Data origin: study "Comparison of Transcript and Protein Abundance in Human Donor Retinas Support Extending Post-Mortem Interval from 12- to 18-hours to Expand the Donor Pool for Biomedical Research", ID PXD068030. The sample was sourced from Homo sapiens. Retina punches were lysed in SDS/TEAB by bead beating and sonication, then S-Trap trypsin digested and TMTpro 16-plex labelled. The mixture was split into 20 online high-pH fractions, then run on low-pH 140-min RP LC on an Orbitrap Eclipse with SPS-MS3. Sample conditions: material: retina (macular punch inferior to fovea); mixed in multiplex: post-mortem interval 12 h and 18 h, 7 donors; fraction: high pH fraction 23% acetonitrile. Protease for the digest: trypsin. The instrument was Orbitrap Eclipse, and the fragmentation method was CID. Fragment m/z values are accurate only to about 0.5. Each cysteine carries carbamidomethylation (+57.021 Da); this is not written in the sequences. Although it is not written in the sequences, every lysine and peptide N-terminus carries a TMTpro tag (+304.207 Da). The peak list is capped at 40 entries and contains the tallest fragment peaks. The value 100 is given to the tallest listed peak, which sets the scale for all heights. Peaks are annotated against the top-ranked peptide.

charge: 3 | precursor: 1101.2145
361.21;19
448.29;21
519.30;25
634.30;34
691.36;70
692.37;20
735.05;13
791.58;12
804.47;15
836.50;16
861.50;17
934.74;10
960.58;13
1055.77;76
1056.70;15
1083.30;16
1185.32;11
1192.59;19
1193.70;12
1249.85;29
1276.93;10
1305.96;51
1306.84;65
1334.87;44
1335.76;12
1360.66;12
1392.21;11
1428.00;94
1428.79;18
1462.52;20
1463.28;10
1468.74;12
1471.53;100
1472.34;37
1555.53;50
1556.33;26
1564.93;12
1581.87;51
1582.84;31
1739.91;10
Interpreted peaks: 361.21 -> y3; 448.29 -> y4; 519.30 -> y5; 634.30 -> y6; 691.36 -> y7; 804.47 -> y8; 1192.59 -> y11; 861.50 -> b5; 960.58 -> b6; 1468.74 -> b10; 735.05 -> b10++; 1581.87 -> b11; 791.58 -> b11++; 1739.91 -> b13; 934.74 -> b14++; 1055.77 -> b16++; 1185.32 -> b18++; 1249.85 -> b19++; 1305.96 -> b20++; 1334.87 -> b21++; 1392.21 -> b22++; 1428.00 -> b23++; 1471.53 -> b24++; 1462.52 -> b24-H2O++; 1555.53 -> b26-H2O++; 692.37 -> y7 13C; 1193.70 -> y11 13C; 1582.84 -> b11 13C
Putative IDs:
1. VLCSPVESEYISAEQIVCEIGDASSVR (confidence 0.99)
Formula: C134[13C]7H230N34[15N]2O50S2
Calculated monoisotopic mass: 3300.6178 Da
Precursor error: +1.2 ppm
Bond coverage: 14 of 26
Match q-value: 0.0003
From protein: Plexin-A1 (PLXNA1, Q9UIW2)
Residues: 905-931
Taxon: Homo sapiens
Precursor neutral mass: 3300.622 Da
Residues whose order the peaks leave open: V1-P5, E7-Y10, S12-A13, Q15-I16, V17-C18, S25-R27